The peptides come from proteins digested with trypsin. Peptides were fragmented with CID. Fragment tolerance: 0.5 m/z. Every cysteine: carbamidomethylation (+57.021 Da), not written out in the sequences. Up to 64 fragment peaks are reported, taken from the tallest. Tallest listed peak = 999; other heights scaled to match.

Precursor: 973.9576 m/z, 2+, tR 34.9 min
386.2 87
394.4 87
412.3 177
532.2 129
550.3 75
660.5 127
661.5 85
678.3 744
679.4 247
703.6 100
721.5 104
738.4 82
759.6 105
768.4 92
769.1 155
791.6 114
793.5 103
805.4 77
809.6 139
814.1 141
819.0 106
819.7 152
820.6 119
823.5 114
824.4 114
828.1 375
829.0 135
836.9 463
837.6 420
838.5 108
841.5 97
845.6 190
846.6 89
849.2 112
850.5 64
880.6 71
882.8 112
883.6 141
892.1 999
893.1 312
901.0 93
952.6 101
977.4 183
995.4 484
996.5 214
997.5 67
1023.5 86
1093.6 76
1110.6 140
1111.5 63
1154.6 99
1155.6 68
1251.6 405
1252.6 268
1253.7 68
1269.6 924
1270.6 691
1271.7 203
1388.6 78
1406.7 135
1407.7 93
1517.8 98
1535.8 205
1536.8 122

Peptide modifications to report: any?
None to report.

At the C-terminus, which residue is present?
Lysine, K.

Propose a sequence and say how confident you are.
ERLTTHVDAMDHEHQK (confident)

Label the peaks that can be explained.
394.4 is y3-H2O, 412.3 is y3, 678.3 is y5, 679.4 is y5 iso1, 721.5 is b6-NH3, 738.4 is b6, 793.5 is y6, 809.6 is a7, 819.7 is b7-H2O, 836.9 is b14 2+, 837.6 is b7, 838.5 is b7 iso1, 952.6 is b8, 977.4 is y8-H2O, 995.4 is y8, 996.5 is y8 iso1, 1023.5 is b9, 1093.6 is y9-NH3, 1110.6 is y9, 1111.5 is y9 iso1, 1154.6 is b10, 1155.6 is b10 iso1, 1251.6 is b11-H2O, 1269.6 is b11, 1270.6 is b11 iso1, 1388.6 is b12-H2O, 1406.7 is b12, 1407.7 is b12 iso1, 1517.8 is b13-H2O, 1535.8 is b13, 1536.8 is b13 iso1

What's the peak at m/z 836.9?
That peak, m/z 836.9, is b14 2+: the first 14 residues (ERLTTHVDAMDHEH), charge 2+.

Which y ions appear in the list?
y3, y5, y6, y8 and y9.

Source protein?
Hemerythrin-like domain-containing protein (B9G79_01835, A0A1Z3N4Q9, Bdellovibrio bacteriovorus), residues 11 to 26.

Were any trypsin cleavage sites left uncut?
1 missed, following R2.